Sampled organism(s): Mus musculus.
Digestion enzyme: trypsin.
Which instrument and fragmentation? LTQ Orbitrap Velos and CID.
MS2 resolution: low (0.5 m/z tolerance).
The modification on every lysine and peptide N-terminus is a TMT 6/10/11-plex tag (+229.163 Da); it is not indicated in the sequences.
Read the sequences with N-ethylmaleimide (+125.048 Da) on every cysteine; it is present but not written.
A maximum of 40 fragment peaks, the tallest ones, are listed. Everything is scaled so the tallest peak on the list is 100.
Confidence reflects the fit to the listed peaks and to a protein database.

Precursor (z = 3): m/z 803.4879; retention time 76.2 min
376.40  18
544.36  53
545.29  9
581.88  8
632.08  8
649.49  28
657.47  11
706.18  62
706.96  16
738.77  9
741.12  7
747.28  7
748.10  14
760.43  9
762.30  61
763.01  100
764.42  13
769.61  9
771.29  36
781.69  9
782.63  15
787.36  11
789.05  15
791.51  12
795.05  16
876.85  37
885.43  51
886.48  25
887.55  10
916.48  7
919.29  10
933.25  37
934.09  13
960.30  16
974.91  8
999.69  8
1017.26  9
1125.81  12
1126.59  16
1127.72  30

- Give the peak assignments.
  {"376.40": "y1", "544.36": "y3", "545.29": "y3 13C", "649.49": "b9++", "657.47": "y4", "706.18": "b10++", "747.28": "y12++", "762.30": "b11++", "876.85": "b13++", "885.43": "y6", "886.48": "y6 13C", "933.25": "b14++", "974.91": "y14++", "1017.26": "b16++"}

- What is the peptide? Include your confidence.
  - GSSPKPPGMILPMIPAK [firm]

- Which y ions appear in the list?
  y1, y3, y4, y6, y12 and y14.

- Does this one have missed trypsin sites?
  No missed cleavages.

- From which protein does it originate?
  SH3 and PX domain-containing protein 2B (Sh3pxd2b, A2AAY5), residues 549 to 565.

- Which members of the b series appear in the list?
  b9, b10, b11, b13, b14 and b16.